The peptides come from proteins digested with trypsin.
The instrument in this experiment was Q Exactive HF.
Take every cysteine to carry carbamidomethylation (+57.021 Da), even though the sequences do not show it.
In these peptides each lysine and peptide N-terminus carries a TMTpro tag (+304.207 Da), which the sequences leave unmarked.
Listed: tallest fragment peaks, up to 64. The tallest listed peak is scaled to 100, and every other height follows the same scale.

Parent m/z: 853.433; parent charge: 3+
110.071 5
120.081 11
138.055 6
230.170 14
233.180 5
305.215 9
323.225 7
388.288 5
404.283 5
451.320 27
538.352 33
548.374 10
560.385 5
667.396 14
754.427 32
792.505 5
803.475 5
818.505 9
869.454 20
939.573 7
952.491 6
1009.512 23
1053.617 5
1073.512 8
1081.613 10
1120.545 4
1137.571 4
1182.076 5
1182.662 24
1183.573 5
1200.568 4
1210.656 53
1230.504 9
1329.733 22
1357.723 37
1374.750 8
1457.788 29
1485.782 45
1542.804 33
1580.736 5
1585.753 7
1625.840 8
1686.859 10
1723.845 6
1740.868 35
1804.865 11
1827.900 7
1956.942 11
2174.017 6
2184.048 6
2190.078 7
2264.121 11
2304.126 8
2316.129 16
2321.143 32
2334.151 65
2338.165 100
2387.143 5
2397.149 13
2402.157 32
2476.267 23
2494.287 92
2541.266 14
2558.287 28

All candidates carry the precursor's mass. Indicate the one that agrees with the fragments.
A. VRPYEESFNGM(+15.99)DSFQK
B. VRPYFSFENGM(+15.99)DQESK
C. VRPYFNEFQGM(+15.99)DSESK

C; VRPYFNEFQGM(+15.99)DSESK.

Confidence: high, 99%
Matched peaks: 120.081 is Imm-F; 305.215 is cleaved tag; 404.283 is b(1)+; 451.320 is y(1)+; 538.352 is y(2)+; 560.385 is b(2)+; 667.396 is y(3)+; 754.427 is y(4)+; 803.475 is b(4)-NH3+; 869.454 is y(5)+; 952.491 is y(6)-CH4SO+; 1009.512 is y(7)-CH4SO+; 1053.617 is a(6)+; 1073.512 is y(7)+; 1081.613 is b(6)+; 1137.571 is y(8)-CH4SO+; 1182.662 is a(7)+; 1210.656 is b(7)+; 1329.733 is a(8)+; 1357.723 is b(8)+; 1457.788 is a(9)+; 1485.782 is b(9)+; 1542.804 is b(10)+; 1625.840 is b(11)-CH4SO+; 1740.868 is b(12)-CH4SO+; 1804.865 is b(12)+; 1827.900 is b(13)-CH4SO+; 1956.942 is b(14)-CH4SO+; 2558.287 is precursor+